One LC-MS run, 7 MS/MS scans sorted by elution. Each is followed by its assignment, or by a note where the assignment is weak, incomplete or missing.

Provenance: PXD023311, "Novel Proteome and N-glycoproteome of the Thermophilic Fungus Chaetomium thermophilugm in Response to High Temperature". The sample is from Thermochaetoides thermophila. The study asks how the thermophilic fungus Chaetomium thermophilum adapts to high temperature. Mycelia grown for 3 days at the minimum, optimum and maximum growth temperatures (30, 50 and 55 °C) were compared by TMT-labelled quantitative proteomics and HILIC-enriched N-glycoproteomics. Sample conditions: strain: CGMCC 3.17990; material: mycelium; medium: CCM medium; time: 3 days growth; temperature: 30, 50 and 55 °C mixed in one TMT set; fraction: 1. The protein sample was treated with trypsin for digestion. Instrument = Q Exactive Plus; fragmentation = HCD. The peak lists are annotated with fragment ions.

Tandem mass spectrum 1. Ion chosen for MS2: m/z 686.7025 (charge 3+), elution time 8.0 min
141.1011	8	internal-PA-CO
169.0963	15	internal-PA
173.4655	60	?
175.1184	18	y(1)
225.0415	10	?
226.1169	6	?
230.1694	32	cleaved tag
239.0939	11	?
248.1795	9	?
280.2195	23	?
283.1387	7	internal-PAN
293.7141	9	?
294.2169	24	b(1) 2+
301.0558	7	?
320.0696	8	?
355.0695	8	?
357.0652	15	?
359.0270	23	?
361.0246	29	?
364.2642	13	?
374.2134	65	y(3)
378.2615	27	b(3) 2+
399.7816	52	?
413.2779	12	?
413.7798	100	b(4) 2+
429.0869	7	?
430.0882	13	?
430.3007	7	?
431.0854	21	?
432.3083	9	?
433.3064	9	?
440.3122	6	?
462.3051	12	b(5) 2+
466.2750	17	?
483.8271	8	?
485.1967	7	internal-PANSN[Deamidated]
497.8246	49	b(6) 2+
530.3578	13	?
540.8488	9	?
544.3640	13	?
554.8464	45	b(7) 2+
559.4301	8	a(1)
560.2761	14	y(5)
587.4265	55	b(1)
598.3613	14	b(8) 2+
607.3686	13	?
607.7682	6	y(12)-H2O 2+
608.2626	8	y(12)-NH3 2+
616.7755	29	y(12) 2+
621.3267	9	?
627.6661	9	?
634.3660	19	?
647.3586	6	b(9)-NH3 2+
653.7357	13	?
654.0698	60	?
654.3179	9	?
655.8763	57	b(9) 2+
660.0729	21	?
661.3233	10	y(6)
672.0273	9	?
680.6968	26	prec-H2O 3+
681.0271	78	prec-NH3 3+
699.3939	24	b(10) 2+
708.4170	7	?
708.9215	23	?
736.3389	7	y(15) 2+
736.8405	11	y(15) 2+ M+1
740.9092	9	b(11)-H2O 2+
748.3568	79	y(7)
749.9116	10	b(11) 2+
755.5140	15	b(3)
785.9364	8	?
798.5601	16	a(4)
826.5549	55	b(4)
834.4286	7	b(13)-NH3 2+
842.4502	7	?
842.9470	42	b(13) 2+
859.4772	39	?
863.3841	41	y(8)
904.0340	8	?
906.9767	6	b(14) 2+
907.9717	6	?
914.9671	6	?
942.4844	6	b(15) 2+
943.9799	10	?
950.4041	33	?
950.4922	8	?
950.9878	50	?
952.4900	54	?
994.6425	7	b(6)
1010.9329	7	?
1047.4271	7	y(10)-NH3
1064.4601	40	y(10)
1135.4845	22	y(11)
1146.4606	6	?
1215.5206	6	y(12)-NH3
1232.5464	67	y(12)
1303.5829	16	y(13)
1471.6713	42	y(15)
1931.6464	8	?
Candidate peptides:
1. [TMT6plex]-K[TMT6plex]PAAPANSN[Deamidated]STADQAR 99%

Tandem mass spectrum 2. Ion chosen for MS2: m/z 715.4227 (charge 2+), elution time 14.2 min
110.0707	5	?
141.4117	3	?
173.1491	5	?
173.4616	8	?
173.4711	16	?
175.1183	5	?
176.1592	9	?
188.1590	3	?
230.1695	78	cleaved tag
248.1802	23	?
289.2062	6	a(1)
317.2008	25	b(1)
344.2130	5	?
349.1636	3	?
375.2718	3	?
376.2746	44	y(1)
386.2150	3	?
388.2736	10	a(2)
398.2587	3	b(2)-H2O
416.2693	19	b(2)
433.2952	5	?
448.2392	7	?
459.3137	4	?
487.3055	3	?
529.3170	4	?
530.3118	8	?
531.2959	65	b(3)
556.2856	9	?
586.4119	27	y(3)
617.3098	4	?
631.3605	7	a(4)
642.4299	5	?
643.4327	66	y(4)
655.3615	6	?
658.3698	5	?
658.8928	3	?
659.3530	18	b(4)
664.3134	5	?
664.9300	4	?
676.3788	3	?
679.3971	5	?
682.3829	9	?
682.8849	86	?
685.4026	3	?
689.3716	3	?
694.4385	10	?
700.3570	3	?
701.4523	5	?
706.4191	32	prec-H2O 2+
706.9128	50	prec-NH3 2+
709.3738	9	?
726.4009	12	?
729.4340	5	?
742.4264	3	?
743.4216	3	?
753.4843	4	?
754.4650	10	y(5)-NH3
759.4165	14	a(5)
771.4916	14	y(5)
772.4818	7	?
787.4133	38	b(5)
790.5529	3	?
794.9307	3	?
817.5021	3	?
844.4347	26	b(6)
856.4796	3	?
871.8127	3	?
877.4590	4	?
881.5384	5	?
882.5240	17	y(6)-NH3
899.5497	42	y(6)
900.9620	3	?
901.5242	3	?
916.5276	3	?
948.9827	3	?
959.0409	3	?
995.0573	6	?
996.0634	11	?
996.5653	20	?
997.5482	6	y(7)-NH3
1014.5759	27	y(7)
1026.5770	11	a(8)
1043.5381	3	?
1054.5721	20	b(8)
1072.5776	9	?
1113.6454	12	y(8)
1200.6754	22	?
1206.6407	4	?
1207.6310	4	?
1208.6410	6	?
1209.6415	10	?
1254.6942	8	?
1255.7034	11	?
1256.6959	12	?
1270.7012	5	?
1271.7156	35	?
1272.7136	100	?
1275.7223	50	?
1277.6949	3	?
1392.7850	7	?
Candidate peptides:
1. [TMT6plex]-SVN[Deamidated]QQGPLK[TMT6plex] 99%

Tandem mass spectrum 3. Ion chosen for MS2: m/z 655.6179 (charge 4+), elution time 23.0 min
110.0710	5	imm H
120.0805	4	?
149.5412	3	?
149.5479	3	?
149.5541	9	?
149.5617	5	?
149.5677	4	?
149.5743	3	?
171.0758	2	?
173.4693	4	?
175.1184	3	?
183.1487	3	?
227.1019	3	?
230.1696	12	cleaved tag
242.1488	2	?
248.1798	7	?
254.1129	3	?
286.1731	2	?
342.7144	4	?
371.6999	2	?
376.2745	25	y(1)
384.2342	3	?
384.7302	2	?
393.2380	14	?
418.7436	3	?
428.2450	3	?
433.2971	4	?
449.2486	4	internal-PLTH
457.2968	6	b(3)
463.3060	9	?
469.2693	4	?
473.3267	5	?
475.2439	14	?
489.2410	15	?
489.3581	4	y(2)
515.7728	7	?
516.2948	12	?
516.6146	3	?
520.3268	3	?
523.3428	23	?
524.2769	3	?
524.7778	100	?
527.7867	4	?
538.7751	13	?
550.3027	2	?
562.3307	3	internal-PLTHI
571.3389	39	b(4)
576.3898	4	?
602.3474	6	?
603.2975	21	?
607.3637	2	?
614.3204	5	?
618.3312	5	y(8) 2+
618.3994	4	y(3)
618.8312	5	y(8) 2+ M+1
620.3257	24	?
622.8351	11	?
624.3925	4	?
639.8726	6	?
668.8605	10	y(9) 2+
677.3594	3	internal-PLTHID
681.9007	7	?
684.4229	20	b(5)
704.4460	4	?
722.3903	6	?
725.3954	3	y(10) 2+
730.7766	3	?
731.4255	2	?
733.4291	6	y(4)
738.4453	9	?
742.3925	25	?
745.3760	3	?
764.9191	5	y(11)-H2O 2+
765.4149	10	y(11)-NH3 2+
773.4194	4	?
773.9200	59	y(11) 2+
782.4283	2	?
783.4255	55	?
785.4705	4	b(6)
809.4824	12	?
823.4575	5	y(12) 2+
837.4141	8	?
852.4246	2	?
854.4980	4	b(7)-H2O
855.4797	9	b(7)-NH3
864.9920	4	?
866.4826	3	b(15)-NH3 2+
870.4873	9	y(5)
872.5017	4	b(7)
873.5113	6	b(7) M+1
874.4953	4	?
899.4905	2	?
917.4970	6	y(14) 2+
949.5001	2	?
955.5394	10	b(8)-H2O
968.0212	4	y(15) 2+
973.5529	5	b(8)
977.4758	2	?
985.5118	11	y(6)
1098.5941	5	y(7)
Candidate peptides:
1. [TMT6plex]-GGLNITSTVPLTHIDHDEIK[TMT6plex] selected as M+1 99%

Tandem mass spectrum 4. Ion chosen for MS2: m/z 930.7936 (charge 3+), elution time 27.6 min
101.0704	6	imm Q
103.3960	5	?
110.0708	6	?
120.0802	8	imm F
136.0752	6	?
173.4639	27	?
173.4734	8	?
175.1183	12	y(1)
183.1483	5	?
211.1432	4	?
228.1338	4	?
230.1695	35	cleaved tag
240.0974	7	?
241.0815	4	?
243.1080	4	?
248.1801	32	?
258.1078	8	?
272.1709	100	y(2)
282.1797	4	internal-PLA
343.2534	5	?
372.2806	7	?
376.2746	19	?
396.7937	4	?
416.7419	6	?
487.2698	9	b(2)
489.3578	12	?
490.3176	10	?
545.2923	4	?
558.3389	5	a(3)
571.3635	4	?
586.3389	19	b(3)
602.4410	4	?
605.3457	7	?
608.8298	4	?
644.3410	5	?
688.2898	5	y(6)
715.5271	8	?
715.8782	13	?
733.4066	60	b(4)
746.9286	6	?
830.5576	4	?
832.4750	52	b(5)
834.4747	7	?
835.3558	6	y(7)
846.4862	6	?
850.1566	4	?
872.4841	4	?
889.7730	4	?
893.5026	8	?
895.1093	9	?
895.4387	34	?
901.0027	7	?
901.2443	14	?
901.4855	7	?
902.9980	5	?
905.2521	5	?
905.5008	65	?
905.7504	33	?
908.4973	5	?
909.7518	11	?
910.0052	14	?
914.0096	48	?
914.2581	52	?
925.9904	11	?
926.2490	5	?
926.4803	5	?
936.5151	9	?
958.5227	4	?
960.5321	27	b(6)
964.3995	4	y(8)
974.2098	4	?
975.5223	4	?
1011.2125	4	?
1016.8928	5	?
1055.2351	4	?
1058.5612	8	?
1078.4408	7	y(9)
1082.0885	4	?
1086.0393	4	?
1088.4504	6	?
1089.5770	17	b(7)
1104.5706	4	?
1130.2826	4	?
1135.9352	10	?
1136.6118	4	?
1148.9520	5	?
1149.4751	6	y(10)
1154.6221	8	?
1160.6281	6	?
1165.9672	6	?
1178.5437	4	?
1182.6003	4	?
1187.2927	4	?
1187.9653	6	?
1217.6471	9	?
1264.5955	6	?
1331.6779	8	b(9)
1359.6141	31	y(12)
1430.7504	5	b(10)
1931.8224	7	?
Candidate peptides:
1. [TMT6plex]-QEVFVQEQNVPLANEFDADDPR selected as M+1 99%

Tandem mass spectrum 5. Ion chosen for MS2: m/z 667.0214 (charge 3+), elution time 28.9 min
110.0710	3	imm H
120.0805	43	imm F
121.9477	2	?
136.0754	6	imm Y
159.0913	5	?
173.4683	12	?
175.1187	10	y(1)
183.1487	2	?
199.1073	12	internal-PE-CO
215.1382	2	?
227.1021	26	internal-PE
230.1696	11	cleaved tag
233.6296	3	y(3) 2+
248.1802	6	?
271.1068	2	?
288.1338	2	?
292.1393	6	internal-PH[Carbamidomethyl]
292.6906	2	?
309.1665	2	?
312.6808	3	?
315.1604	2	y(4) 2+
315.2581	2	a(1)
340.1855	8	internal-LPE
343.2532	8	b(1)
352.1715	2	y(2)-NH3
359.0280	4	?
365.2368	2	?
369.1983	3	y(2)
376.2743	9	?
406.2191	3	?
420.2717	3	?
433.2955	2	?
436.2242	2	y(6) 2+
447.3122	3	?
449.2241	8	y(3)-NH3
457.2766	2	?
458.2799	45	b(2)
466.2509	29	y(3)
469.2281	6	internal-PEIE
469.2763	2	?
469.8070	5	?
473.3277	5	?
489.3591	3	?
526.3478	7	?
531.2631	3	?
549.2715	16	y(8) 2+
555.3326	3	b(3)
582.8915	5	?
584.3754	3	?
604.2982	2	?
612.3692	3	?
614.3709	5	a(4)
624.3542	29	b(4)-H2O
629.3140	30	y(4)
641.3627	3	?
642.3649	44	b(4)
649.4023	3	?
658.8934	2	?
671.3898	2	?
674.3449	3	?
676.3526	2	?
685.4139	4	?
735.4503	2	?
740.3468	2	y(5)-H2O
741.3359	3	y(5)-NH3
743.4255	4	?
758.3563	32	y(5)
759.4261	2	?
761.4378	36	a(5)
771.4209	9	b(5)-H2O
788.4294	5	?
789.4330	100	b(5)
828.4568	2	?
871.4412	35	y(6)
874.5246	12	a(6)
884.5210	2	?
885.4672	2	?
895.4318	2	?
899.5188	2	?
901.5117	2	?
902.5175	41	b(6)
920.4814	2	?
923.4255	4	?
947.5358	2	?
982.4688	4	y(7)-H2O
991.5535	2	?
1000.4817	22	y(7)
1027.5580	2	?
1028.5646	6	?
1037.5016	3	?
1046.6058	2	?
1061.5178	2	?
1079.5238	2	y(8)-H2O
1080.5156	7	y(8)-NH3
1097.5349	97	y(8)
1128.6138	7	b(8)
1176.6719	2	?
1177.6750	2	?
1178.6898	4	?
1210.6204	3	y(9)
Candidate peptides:
1. [TMT6plex]-LDPSFLPEIEYPH[Carbamidomethyl]R 90%

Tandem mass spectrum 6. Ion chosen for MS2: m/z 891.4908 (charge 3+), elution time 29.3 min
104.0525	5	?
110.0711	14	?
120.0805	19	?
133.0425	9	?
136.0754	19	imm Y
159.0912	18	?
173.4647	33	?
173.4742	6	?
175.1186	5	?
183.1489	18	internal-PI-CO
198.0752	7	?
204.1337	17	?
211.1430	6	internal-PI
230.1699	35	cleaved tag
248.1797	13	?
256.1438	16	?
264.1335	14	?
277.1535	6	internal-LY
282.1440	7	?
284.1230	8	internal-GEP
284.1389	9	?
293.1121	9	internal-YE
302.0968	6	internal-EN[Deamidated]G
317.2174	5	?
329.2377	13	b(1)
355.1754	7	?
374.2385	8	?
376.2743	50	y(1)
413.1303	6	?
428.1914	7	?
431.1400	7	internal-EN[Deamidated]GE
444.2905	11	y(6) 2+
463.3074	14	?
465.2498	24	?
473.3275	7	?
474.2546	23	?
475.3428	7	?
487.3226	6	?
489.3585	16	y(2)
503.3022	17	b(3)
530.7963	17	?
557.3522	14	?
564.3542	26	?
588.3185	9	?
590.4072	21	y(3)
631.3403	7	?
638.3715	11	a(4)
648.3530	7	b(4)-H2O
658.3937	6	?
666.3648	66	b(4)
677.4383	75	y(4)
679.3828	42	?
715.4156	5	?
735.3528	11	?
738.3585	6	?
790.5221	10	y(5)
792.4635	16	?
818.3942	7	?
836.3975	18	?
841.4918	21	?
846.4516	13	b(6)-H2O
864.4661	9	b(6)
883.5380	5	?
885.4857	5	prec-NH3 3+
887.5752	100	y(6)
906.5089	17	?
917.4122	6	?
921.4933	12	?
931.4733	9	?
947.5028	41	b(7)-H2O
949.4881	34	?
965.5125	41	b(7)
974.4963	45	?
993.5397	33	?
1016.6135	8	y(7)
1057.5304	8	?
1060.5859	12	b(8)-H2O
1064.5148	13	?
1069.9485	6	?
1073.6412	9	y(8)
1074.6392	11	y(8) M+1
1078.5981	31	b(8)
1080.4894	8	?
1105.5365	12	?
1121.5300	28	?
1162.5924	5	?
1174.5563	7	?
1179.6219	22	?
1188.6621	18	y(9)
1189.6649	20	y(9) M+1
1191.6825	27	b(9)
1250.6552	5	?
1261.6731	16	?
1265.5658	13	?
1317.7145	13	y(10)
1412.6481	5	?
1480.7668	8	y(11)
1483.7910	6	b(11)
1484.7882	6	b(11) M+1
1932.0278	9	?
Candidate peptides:
1. [TMT6plex]-VSSYPTTILYEN[Deamidated]GEPISTLK[TMT6plex] selected as M+1 90%

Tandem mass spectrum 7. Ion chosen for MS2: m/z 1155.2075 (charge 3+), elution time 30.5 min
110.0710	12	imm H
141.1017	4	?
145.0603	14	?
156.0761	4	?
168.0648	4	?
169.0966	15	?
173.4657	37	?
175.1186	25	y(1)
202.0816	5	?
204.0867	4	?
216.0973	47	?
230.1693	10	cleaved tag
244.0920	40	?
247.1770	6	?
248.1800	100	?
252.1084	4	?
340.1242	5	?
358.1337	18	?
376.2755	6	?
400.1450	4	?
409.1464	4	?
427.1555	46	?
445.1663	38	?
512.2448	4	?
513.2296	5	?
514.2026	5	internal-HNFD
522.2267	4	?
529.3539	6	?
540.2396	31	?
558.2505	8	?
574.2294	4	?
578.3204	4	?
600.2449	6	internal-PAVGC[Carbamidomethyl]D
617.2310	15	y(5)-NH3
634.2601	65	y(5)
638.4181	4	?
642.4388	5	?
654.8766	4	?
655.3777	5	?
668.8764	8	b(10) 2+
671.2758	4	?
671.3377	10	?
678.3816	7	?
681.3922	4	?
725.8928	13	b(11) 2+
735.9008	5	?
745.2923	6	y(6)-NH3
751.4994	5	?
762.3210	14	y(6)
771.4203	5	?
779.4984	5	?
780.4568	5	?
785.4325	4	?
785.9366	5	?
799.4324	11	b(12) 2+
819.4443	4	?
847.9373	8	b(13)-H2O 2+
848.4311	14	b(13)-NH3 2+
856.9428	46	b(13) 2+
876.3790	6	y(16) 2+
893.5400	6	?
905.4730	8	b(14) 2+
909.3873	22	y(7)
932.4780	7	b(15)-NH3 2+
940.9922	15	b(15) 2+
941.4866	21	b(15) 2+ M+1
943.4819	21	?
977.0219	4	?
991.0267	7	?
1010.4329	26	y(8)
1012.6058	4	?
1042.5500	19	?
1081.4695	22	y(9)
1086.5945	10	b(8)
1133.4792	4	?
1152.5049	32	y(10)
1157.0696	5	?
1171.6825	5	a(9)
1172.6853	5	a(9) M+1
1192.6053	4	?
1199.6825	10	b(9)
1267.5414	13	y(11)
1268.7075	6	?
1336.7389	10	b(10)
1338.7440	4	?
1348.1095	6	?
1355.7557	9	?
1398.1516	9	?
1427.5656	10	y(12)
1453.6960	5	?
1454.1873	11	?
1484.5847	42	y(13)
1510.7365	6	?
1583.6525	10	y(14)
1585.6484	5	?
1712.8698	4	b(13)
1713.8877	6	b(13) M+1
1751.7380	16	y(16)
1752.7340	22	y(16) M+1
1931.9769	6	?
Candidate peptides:
1. [TMT6plex]-D[Carbamidomethyl]ANSILVSIHNFDPAVGC[Carbamidomethyl]DAATFQPC[Carbamidomethyl]SDR 65%